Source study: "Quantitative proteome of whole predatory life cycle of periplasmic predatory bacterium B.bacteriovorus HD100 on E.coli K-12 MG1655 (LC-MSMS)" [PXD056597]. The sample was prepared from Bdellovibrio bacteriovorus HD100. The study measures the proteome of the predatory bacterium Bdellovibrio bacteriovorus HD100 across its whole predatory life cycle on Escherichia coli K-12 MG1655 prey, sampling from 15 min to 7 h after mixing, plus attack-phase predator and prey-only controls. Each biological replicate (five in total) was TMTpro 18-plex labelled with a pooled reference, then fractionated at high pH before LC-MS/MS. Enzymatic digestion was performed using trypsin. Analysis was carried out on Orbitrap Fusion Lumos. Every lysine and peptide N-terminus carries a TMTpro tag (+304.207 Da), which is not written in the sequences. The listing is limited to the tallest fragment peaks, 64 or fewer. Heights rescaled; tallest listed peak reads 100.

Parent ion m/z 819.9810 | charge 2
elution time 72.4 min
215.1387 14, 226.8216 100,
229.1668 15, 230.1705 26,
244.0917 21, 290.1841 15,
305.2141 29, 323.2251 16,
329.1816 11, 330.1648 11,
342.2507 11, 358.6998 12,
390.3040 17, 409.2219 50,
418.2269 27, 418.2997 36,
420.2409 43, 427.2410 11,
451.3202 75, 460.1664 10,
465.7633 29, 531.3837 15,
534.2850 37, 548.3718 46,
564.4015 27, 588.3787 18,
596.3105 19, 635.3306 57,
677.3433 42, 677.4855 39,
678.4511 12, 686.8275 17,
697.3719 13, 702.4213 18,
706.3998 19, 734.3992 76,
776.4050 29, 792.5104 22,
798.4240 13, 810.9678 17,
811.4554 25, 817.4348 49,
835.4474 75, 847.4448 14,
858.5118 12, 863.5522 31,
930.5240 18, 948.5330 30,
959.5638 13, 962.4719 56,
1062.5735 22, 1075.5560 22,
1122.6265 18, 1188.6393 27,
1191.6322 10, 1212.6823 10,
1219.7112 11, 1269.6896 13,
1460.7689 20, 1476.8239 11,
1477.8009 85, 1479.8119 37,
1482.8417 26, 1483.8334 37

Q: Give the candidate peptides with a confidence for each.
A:
1. DQEVADLLK [0.99]

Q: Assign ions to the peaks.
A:
451.3202  y1
962.4719  b6
420.2409  b1
677.3433  b3
677.4855  y3
863.5522  y5
776.4050  b4
305.2141  cleaved tag
1188.6393  b8
564.4015  y2
811.4554  precursor-NH3^2
1075.5560  b7
792.5104  y4
810.9678  precursor-H2O^2
847.4448  b5
1219.7112  y8

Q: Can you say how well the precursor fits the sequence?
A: The calculated value is m/z 819.9815, and the resulting error is -0.7 ppm.

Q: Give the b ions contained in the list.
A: b1, b3, b4, b5, b6, b7 and b8.